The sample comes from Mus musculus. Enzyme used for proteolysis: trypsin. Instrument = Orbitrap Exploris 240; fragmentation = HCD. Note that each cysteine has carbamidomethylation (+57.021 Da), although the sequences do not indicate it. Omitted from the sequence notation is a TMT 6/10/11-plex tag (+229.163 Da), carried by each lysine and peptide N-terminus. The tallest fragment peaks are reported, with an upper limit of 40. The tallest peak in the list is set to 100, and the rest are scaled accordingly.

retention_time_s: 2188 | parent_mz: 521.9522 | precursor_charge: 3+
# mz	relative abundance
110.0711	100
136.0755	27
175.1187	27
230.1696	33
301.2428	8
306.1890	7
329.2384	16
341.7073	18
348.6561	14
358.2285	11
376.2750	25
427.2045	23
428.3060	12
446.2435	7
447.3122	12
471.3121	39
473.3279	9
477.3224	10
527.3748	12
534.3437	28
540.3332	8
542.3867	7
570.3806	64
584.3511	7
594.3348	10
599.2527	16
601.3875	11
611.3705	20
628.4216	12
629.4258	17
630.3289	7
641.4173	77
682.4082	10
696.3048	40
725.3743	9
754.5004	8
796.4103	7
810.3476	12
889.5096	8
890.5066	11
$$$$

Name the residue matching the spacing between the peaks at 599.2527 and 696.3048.
A residue mass of 97.0528, that of proline (P), matches the observed gap of 97.0521.

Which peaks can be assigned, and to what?
110.07: immonium H, 641.42: b5, 570.38: b4, 696.30: y6, 471.31: b3, 230.17: whole tag, 175.12: y1, 427.20: y3, 599.25: y5, 348.66: y6++, 810.35: y7, 358.23: b2, 754.50: b6, 630.33: y12-H2O++, 542.39: a4

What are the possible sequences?
GALVAINPGDHDR
Conf.: confident

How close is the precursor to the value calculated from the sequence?
The mass error is -1.3 ppm, as the calculated m/z is 521.9529.

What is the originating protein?
Thiopurine S-methyltransferase (Tpmt, O55060), residues 148 to 160.

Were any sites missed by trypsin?
Missed cleavages: none.

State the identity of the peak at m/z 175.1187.
The ion observed at m/z 175.1187 is y1. It represents the last residue (R), charge 1+.